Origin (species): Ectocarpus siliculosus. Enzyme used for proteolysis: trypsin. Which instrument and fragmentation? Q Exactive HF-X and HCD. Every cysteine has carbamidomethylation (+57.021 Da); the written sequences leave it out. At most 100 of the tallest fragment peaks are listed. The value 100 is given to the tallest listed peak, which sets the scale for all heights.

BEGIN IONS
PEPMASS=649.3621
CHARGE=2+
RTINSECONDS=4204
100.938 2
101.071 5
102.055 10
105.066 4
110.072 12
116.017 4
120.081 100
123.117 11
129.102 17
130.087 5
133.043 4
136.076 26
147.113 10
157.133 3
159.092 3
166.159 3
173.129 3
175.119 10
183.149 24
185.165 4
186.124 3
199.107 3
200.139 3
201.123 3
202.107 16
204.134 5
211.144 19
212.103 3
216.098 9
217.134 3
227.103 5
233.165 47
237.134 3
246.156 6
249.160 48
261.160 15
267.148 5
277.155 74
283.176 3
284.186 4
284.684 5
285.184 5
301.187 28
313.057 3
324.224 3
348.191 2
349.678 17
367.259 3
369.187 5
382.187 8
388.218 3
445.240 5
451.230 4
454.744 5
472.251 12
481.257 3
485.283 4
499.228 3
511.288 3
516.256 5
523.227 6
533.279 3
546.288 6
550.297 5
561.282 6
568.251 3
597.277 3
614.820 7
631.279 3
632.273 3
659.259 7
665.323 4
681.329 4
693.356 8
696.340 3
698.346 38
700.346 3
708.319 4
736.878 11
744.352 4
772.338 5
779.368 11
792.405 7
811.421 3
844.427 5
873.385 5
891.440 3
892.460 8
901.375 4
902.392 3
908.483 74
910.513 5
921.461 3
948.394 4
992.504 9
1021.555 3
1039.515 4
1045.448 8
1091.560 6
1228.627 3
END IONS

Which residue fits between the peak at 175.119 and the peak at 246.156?
Measured gap 71.037 versus residue mass 71.037: a match to alanine (A).

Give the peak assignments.
175.119 -> y1 +R, 246.156 -> y2 +A, 472.251 -> y4 +PE, 698.346 -> y6 +PE, 349.678 -> y6^2, 908.483 -> y8 +PL, 454.744 -> y8^2, 511.288 -> y9^2 +I, 277.155 -> b2 +IY, 249.160 -> a2, 102.055 -> imm E, 136.076 -> imm Y

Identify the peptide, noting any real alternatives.
- IYIPLPEPEAR	very high, 99%
Likely interfering peptide: FLSQPFHVAEVFTGSPGK (3+), giving 147.113 -> y1, 204.134 -> y2, 261.160 -> b2, 301.187 -> y3, 348.191 -> b3, 388.218 -> y4, 445.240 -> y5, 546.288 -> y6, 693.356 -> y7, 992.504 -> y10, 1228.627 -> y12